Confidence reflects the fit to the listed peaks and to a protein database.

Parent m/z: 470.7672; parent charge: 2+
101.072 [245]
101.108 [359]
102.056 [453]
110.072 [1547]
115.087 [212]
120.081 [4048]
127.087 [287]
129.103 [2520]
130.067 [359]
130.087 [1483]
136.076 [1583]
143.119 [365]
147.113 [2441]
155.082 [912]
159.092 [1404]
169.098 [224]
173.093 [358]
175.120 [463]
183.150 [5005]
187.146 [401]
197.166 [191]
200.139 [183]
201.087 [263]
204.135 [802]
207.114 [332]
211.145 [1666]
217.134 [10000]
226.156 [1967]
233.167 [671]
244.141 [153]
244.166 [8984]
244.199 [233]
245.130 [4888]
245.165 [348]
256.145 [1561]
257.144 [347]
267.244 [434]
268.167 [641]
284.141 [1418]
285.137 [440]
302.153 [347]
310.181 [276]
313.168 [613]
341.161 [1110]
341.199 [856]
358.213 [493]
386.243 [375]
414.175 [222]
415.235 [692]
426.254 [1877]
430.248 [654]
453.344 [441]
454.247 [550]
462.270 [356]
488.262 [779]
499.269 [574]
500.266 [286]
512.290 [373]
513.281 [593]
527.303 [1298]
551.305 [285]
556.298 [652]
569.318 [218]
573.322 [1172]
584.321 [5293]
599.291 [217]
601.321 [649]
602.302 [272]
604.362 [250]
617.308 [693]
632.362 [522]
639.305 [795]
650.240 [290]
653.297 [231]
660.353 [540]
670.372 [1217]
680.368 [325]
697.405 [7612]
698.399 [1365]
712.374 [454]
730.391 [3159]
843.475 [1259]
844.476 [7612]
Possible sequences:
1. PILEFHGK (0.99)
Molecular formula: C45H69N11O11 | Monoisotopic mass: 939.5178 Da | Mass error: +2.2 ppm | Bonds covered: 7 of 7 | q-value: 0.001 | Protein: ATP-dependent RNA helicase MSS116, mitochondrial (MSS116, P15424) | Protein positions: 402-409 | Specificity: one end was not made by the enzyme | Residues the ladder does not order: none
Matched peaks: a2 = 183.150, imm(F) = 120.081, y6 = 730.391, y1-H2O = 129.103, y1 = 147.113, b2 = 211.145, imm(H) = 110.072, y1-NH3 = 130.087, y7 = 843.475, y3 = 341.199, y2 = 204.135, y4 = 488.262, y5 = 617.308, y6-H2O = 712.374, imm(E) = 102.056, imm(K) = 101.108, y5-H2O = 599.291

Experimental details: The biological material was derived from Saccharomyces cerevisiae. Recorded for this sample: material: mitochondria; genotype: wild type; method: Orbitrap Exploris 480, DDA positive mode. Digestion: trypsin. Fragmentation was done with HCD.